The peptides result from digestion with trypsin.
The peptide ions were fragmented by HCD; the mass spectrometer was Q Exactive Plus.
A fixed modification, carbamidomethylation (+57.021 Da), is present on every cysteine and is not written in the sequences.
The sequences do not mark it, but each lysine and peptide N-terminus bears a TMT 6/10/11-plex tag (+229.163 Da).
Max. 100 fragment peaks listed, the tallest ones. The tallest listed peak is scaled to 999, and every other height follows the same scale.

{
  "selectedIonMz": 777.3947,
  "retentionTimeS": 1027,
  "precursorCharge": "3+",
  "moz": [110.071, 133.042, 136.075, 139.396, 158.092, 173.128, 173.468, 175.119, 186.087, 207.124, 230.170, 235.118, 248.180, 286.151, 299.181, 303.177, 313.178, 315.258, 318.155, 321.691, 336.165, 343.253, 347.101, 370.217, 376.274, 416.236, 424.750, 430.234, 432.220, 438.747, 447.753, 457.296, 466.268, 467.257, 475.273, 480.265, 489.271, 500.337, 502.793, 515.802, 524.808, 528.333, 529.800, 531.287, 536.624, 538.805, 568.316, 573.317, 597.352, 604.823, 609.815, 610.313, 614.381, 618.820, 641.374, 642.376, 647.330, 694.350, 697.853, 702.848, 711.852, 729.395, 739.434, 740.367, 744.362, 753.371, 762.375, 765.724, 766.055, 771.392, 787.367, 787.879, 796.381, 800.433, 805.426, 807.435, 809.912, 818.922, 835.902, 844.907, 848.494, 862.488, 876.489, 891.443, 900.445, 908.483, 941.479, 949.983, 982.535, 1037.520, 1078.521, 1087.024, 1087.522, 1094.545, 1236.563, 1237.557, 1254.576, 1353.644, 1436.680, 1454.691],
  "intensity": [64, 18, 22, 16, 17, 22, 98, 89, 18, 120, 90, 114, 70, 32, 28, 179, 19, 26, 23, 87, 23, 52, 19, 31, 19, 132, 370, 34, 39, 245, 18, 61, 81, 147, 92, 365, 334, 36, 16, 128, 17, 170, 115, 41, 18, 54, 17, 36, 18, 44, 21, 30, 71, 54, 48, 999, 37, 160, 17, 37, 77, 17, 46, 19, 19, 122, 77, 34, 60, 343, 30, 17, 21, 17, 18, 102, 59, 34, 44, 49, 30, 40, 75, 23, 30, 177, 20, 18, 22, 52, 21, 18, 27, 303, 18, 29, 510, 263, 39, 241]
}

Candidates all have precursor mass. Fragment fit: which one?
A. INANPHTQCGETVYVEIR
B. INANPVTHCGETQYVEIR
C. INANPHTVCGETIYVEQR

The answer is C.

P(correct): 99%
Matched peaks: b4 (642.38) | y10 (1254.58) | b7-H2O(2+) (480.27) | parent-H2O(3+) (771.39) | b7(2+) (489.27) | y9 (1094.55) | y11 (1353.64) | b6(2+) (438.75) | y12 (1454.69) | y2 (303.18) | y7 (908.48) | b3 (528.33) | y5 (694.35) | b12-H2O(2+) (753.37) | internal-PH-CO (207.12) | b8-H2O(2+) (529.80) | internal-PH (235.12) | y6 (807.44) | whole tag (230.17) | y1 (175.12) | b12(2+) (762.38) | b11(2+) (711.85) | b6 (876.49) | a4 (614.38) | imm(H) (110.07) | b2 (457.30) | b13-H2O(2+) (809.91) | b8(2+) (538.81) | b9(2+) (618.82) | y8 (1037.52) | b1 (343.25) | y14(2+) (844.91) | b5 (739.43) | y14-H2O(2+) (835.90) | y4 (531.29) | y3 (432.22) | y12-H2O (1436.68) | b10(2+) (647.33) | b11-H2O(2+) (702.85) | a3 (500.34) | b13(2+) (818.92) | b6-NH3(2+) (430.23) | y2-NH3 (286.15) | y13-H2O(2+) (787.37) | a6 (848.49) | b14(2+) (900.45) | b9-NH3(2+) (610.31) | y10-NH3 (1237.56) | a1 (315.26) | internal-PHT (336.17) | internal-PHT-H2O (318.16) | imm(Y) (136.08) | b9-H2O(2+) (609.82) | y13(2+) (796.38) | b15-NH3(2+) (941.48) | internal-CGE (347.10) | internal-NA (186.09) | imm(C(cam)) (133.04) | y10-H2O (1236.56) | b15(2+) (949.98) | y1-NH3 (158.09)